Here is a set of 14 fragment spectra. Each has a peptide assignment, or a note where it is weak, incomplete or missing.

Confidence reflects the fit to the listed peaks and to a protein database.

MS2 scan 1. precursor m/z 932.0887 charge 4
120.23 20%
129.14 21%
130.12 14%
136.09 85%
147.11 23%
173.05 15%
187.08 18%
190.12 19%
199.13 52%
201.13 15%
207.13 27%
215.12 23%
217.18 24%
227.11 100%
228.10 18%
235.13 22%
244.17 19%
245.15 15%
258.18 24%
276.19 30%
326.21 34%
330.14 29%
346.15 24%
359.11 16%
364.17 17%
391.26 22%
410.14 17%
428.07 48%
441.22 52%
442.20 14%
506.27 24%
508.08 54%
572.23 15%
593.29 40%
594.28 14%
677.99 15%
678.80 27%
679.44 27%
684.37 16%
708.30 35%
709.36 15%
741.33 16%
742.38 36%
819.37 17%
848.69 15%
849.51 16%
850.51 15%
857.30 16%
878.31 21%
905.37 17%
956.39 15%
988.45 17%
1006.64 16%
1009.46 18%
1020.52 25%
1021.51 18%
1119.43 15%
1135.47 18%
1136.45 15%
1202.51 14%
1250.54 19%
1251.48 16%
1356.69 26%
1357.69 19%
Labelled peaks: y1 +K 147.11 | y2 +E 276.19 | y3 +D 391.26 | y4 +D 506.27 | y5 +S 593.29 | y6 +D 708.30 | b2 +FS 235.13 | b3 +E 364.17 | b6 +MMD 741.33 | b7 +H 878.31 | b12(2+) 684.37 | y1-H2O 129.14 | y2-H2O 258.18 | y7-NH3 819.37 | y10-H3PO4 1135.47 | y11-H3PO4 1250.54 | b2-H2O 217.18 | b3-H2O 346.15 | a2 207.13 | y8-H3PO4 or b16(2+) 905.37 | b8 or b18-H2O(2+) 1009.46 | y5 isotope 594.28 | y6 isotope 709.36 | y10-H3PO4 isotope 1136.45 | y11-H3PO4 isotope 1251.48
Shortlist:
#1 FSEMMDHMGGDEDVDLPEVDGADDDS(ph)QDSDDEK	near certain
Molecular formula: C144H214N37O71PS3 | Share of listed intensity explained: 34% | Bonds covered: 11 of 32 | Source protein: Prostaglandin E synthase 3 (Ptges3, Q9R0Q7) | Residues the ladder does not order: F1-S2, M4-D6, M8-E12, D13-Q27

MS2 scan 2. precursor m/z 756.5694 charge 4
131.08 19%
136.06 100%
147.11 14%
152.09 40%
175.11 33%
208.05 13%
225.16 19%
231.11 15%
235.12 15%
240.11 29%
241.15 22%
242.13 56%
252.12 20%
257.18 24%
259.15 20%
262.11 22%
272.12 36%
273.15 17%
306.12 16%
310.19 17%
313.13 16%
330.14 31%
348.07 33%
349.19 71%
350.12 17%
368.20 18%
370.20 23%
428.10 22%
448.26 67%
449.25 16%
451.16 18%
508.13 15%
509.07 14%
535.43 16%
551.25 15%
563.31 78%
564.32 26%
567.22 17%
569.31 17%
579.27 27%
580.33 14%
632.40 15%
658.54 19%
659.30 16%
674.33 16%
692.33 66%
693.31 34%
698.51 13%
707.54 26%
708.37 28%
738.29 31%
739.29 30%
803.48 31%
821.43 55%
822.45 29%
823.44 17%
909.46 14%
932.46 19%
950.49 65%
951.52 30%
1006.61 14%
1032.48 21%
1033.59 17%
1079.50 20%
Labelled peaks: -
Shortlist: unknown

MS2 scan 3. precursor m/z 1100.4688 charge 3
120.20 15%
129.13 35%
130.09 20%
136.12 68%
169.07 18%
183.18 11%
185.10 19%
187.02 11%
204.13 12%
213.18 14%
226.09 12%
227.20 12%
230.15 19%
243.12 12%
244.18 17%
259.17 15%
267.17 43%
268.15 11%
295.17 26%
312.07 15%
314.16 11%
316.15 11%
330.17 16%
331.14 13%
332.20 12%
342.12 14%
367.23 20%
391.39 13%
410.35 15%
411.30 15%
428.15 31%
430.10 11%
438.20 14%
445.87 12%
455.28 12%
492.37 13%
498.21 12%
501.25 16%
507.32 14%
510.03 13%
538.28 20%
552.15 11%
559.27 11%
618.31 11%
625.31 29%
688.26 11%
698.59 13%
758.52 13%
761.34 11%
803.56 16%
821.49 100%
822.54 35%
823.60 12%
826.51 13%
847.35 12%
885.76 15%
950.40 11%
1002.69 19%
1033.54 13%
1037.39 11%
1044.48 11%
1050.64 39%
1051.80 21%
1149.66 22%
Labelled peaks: -
Shortlist: no peptide assigned

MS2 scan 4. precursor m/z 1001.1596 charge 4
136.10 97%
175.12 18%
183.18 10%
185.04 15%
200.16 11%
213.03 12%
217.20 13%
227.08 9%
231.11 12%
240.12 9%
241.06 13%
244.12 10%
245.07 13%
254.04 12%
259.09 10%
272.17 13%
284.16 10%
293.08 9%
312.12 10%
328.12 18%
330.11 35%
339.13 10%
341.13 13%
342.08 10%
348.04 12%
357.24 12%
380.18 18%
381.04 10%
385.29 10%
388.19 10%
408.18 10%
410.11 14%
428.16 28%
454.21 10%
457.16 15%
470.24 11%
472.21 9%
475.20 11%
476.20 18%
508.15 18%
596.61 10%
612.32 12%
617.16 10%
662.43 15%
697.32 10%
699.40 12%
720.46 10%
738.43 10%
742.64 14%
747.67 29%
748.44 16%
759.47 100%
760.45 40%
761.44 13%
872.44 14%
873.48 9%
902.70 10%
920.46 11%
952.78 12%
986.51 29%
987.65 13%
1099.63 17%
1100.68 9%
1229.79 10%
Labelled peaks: -
Shortlist: no confident match

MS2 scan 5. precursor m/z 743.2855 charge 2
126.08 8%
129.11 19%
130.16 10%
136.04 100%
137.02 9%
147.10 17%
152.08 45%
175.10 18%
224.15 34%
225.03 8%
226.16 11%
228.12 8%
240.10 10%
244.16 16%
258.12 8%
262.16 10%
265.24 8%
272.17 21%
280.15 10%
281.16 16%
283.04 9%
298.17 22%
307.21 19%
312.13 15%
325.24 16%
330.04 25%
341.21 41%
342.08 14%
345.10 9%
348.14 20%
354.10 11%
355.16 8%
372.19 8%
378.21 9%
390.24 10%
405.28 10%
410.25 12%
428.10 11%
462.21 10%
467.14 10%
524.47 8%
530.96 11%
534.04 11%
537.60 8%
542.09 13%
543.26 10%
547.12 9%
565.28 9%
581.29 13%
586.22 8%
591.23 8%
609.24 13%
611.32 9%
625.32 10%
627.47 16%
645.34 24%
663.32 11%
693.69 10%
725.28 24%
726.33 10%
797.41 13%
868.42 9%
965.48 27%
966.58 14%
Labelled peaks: y1 +K 147.10 | y2 +P 244.16 | y3 +P 341.21 | y5 +GS(ph) 565.28 | b2 +S(ph)P 265.24 | b6 591.23 | y1-H2O 129.11 | y2-H2O 226.16 | y4-H3PO4 410.25 | y5-H3PO4 467.14 | y9-H3PO4 797.41 | y10-H3PO4 868.42 | y11-H3PO4 965.48 | b3-H3PO4 224.15 | b4-H3PO4 325.24 | y7-H3PO4 or y13(2+) 611.32
Shortlist:
#1 S(ph)PGTPAGEGSGS(ph)PPK	toss-up
#2 SPGT(ph)PAGEGSGS(ph)PPK	long shot
#3 S(ph)PGTPAGEGS(ph)GSPPK	long shot
Source protein: Alpha-adducin (Add1, Q9QYC0)

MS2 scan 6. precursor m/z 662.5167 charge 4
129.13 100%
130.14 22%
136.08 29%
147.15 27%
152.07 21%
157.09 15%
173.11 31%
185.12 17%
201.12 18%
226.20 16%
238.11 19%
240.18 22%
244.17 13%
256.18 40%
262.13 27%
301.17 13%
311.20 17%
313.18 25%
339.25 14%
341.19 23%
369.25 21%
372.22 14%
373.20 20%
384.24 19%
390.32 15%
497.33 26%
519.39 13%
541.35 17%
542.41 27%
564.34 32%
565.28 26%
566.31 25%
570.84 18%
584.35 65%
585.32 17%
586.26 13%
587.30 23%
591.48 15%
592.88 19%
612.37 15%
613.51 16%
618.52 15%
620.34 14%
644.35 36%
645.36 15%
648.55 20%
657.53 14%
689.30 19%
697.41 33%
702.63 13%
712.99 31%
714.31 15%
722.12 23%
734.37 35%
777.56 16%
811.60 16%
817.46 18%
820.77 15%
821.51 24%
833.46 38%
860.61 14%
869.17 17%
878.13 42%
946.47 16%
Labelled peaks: y1 +K 147.15 | y2 +D 262.13 | y3 +Q 390.32 | y4 +E 519.39 | y5 +T 620.34 | y9(2+) 591.48 | b2 +AE 201.12 | b6 584.35 | b7 +L 697.41 | b8 +N 811.60 | y1-H2O 129.13 | y2-H2O 244.17 | y3-H2O 372.22 | y3-NH3 373.20 | y6-H3PO4 689.30 | y7-H3PO4 817.46 | y8-H3PO4 946.47 | y11-H3PO4(2+) 657.53 | b17-H3PO4(3+) 644.35 | a2 173.11 | a3 301.17 | b6 isotope 585.32
Shortlist:
#1 AEKPSALNS(ph)EEETHEQS(ph)TEQDK	very likely
#2 AEKPSALNS(ph)EEETHEQST(ph)EQDK	long shot
Molecular formula: C100H161N29O51P2 | Share of listed intensity explained: 38% | Bonds covered: 10 of 21 | Source protein: SPARC-like protein 1 (Sparcl1, P70663) | Residues the ladder does not order: A1-E2, K3-A6, S9-T13, H14-S17

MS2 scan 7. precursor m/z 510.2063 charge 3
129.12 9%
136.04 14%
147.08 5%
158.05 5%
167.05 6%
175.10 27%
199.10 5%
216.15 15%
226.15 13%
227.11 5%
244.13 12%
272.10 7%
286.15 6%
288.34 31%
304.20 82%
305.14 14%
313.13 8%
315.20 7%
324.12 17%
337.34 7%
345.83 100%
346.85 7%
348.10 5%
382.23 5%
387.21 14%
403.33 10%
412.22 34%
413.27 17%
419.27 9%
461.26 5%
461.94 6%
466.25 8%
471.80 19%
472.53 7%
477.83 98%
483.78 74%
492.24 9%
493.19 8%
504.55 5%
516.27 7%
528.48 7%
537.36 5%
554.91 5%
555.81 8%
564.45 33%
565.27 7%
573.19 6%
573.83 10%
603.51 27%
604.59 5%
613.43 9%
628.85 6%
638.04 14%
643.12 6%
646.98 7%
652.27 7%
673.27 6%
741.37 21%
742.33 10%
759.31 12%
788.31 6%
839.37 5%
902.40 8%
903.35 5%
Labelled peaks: y1 +R 175.10 | y2 +E 304.20 | y3 +D 419.27 | y4(2+) +R 288.34 | y5(2+) +D 345.83 | y6(2+) +D 403.33 | y9(2+) +SSE 554.91 | y10(2+) +P 603.51 | b2 +RS(ph) 324.12 | b7 839.37 | b9(2+) +DR 555.81 | b10(2+) +D 613.43 | y2-H2O 286.15 | y5-NH3 673.27 | y11-H3PO4(2+) 638.04 | b2-H3PO4 226.15 | b7-H3PO4 741.37 | b10-H3PO4(2+) 564.45 | b11-H3PO4(2+) 628.85 | a1 129.12 | precursor-H3PO4(3+) 477.83 | b7-H3PO4 isotope 742.33
Shortlist:
#1 RS(ph)PSSEDDRDER	very likely
#2 RSPS(ph)SEDDRDER	long shot
#3 RSPSS(ph)EDDRDER	long shot
Molecular formula: C54H90N21O29P | Share of listed intensity explained: 56% | Bonds covered: 8 of 11 | Source protein: Katanin p80 WD40 repeat-containing subunit B1 (Katnb1, Q8BG40) | Residues the ladder does not order: R1-S2, S4-E6

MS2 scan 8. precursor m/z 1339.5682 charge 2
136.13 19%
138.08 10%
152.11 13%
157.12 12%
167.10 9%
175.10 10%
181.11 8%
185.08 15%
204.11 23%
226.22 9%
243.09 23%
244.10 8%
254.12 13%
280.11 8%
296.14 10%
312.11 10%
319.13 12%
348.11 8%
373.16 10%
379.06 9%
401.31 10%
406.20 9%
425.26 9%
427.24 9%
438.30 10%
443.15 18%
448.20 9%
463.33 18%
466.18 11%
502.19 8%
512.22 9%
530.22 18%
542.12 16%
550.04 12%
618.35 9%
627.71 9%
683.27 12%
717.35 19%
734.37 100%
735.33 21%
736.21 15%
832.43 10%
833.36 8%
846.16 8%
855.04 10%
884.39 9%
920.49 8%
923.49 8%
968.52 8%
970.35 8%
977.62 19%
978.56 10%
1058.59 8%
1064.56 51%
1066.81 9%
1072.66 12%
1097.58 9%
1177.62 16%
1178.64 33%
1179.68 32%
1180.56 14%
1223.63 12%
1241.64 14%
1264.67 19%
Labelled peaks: y1 +R 175.10 | y3 +SG 319.13 | y4 +S 406.20 | y5 +G 463.33 | y8 +PSS 734.37 | y11 +GSV 977.62 | y12 +S 1064.56 | y13 +I 1177.62 | y14 +S 1264.67 | b2 +SP 185.08 | b4 +SE 401.31 | b5 +E 530.22 | y8-NH3 717.35 | b2-H2O 167.10 | b3-H2O 254.12 | b5-H2O 512.22 | a4 373.16 | a5 502.19 | a2 or y1-H2O 157.12 | y10 or b9 920.49 | y8 isotope 735.33 | y11 isotope 978.56
Shortlist:
#1 SPSEESTTTTS(ph)PESISGSVPSSGSSGR	toss-up
#2 SPSEESTTTT(ph)SPESISGSVPSSGSSGR	long shot
#3 SPSEES(ph)TTTTSPESISGSVPSSGSSGR	long shot
#4 SPSEESTTT(ph)TSPESISGSVPSSGSSGR	long shot

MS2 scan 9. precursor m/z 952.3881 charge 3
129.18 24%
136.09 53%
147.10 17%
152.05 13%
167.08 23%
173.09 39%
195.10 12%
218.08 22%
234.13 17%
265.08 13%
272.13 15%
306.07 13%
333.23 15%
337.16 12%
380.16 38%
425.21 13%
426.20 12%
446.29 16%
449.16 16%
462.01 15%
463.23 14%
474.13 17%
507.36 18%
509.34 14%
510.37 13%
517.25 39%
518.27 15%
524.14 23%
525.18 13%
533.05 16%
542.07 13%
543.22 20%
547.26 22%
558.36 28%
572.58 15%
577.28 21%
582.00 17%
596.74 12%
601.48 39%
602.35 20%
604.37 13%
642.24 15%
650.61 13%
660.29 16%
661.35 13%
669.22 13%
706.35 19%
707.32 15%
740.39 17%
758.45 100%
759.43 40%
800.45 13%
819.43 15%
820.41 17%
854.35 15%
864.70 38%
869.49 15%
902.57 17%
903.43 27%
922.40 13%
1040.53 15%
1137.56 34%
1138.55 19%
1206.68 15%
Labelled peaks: y1 +K 147.10 | y2 +S 234.13 | y3 +V 333.23 | y5 +PS 517.25 | y6 +S 604.37 | y7 +G 661.35 | y8 +P 758.45 | y8(2+) 380.16 | y11 +PGQ 1040.53 | b4 337.16 | b5 +H 474.13 | b10 903.43 | y8-H2O 740.39 | y13-H3PO4 1206.68 | y16-H3PO4(2+) 820.41 | b6-H2O 543.22 | a5 446.29 | b2 or y1-H2O 129.18 | y16(2+) or y9-NH3 869.49 | y5 isotope 518.27 | y8 isotope 759.43
Shortlist:
#1 GAHAHSGPTSAGSS(ph)S(ph)VPS(ph)PGQPGSPSVSK	long shot
#2 GAHAHS(ph)GPTSAGSSS(ph)VPS(ph)PGQPGSPSVSK	long shot
#3 GAHAHSGPTSAGS(ph)SS(ph)VPS(ph)PGQPGSPSVSK	long shot
#4 GAHAHSGPTS(ph)AGSSS(ph)VPS(ph)PGQPGSPSVSK	long shot

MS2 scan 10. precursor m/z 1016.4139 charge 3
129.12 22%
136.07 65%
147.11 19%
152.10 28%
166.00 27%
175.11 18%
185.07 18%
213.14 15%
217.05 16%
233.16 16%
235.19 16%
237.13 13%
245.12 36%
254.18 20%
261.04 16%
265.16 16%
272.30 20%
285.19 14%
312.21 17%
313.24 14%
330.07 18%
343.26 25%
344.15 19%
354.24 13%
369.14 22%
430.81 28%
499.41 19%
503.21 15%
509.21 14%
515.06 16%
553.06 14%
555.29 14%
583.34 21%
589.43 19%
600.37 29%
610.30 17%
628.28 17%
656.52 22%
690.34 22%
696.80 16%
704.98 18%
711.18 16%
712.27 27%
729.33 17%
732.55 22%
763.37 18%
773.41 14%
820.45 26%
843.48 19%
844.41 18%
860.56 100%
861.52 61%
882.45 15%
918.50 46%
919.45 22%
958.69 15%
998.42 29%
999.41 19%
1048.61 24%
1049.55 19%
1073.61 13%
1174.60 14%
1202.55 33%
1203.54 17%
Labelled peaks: y1 +K 147.11 | y3 +PV 343.26 | y4 +R 499.41 | y5 +T 600.37 | y6 +Y 763.37 | y7 +P 860.56 | y7(2+) 430.81 | y9 +GM 1048.61 | y10(2+) +E 589.43 | b2 +DE 245.12 | b5 +VFH 628.28 | b6 +T 729.33 | b10 1202.55 | y1-H2O 129.12 | y7-NH3 843.48 | a2 217.05 | imm. Y 136.07 | y7 isotope 861.52 | y9 isotope 1049.55 | b10 isotope 1203.54
Shortlist:
#1 DEVFHTDQDDPS(ph)SSDDEGMPYTRPVK	toss-up
#2 DEVFHTDQDDPSSS(ph)DDEGMPYTRPVK	long shot
#3 DEVFHTDQDDPSS(ph)SDDEGMPYTRPVK	long shot
Source protein: WD repeat-containing protein 44 (Wdr44, Q6NVE8)

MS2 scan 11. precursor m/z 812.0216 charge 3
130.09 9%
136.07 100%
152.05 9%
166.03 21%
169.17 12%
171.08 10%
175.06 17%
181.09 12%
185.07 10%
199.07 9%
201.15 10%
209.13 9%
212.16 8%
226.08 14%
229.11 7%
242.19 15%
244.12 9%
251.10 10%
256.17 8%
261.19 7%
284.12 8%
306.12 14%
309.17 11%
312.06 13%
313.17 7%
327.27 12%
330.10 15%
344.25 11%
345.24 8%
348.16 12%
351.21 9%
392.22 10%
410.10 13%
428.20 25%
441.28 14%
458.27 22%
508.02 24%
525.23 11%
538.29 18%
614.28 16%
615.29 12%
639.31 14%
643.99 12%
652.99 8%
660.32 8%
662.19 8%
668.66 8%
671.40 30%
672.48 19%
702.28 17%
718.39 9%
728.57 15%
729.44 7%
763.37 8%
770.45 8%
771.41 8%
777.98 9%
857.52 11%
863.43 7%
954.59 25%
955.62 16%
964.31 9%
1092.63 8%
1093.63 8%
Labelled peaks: y1 +R 175.06 | y3 +PW 458.27 | y5 +GV 614.28 | y6 +G 671.40 | y7 +V 770.45 | y8 +S 857.52 | y9 +P 954.59 | y2-NH3 344.25 | y3-NH3 441.28 | b2-H3PO4 199.07 | b6-H3PO4 525.23 | b7-H2O or y13(2+) 702.28 | y9 isotope 955.62
Shortlist:
#1 ES(ph)PAGTPNPTPPSS(ph)PSVGGVPWR	long shot
#2 ES(ph)PAGTPNPT(ph)PPSSPSVGGVPWR	long shot
#3 ESPAGT(ph)PNPTPPSS(ph)PSVGGVPWR	long shot
#4 ESPAGTPNPT(ph)PPSS(ph)PSVGGVPWR	long shot

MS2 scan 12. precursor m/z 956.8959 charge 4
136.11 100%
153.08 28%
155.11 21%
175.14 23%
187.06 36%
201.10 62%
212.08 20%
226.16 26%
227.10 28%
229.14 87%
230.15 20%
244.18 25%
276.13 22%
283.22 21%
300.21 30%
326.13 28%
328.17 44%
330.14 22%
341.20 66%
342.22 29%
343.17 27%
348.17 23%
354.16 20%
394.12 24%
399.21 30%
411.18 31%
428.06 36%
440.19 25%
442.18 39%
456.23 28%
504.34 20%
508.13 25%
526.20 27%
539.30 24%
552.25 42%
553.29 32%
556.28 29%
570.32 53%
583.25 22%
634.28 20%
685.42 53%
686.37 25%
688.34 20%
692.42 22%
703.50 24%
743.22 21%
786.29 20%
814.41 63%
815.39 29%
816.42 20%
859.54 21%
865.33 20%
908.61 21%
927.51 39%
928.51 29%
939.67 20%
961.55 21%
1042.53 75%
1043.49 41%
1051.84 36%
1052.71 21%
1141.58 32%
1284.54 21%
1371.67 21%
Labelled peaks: -
Shortlist: none found

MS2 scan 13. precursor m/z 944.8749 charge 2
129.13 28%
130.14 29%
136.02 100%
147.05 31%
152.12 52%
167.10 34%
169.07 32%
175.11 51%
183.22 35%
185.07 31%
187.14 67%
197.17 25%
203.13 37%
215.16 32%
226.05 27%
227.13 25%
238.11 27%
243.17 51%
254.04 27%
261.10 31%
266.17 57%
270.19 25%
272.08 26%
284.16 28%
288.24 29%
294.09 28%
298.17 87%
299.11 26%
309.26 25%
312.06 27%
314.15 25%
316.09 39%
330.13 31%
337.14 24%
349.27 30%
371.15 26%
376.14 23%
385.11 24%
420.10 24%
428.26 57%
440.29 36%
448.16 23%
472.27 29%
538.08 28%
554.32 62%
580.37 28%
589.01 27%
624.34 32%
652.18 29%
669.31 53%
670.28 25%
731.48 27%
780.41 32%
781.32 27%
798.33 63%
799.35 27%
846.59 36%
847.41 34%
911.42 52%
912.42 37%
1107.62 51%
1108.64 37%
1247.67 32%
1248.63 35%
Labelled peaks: -
Shortlist: unidentified

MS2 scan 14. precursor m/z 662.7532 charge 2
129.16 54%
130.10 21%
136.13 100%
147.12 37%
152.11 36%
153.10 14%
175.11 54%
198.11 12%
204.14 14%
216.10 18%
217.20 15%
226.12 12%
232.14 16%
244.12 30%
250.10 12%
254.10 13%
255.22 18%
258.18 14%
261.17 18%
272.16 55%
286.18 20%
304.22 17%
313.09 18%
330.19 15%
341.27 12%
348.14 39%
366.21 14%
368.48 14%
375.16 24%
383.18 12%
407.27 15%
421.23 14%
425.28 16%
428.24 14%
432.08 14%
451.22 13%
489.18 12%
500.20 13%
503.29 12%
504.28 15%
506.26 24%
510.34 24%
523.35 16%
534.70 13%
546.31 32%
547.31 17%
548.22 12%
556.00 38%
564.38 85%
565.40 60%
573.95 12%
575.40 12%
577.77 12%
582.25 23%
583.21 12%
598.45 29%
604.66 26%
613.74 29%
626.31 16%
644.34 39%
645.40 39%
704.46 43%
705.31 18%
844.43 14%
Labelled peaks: y1 +K 147.12 | y2 +G 204.14 | y3 +G 261.17 | y4 +N 375.16 | y5 +M 506.26 | y6(2+) +T 304.22 | y7 +P 704.46 | b2 +KS 216.10 | b3 +S(ph) 383.18 | y1-H2O 129.16 | y5-NH3 489.18 | y9-H3PO4 844.43 | b2-H2O 198.11 | b3-NH3 366.21 | precursor-H3PO4(2+) 613.74 | y7 isotope 705.31
Shortlist:
#1 KSS(ph)GT(ph)PTMNGGK	likely
#2 KS(ph)SGT(ph)PTMNGGK	long shot
Source protein: Fibroblast growth factor 12 (Fgf12, P61329)

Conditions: The sample under study is from Mus musculus. Instrument for these spectra: Orbitrap Fusion Lumos. Fragment masses are of low resolution, good to about 0.5 m/z.